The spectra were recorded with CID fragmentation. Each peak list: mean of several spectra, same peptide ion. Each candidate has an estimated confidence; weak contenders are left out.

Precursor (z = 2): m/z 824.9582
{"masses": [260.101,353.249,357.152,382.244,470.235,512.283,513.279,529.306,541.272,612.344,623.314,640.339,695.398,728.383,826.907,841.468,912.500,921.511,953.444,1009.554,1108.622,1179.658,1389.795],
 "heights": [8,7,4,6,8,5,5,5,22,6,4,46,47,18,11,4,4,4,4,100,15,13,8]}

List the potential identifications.
MQPIAVPAIPVDELR
P(correct): 0.99

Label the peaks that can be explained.
728.383 -> y(6) | 841.468 -> y(7) +I | 912.500 -> y(8) +A | 1009.554 -> y(9) +P | 1108.622 -> y(10) +V | 1179.658 -> y(11) +A | 1389.795 -> y(13) +PI | 695.398 -> y(13)^2+ | 260.101 -> b(2) +MQ | 357.152 -> b(3) +P | 470.235 -> b(4) +I | 541.272 -> b(5) +A | 640.339 -> b(6) +V | 921.511 -> b(9) +PAI | 623.314 -> b(6)-17 | 513.279 -> a(5) | 612.344 -> a(6)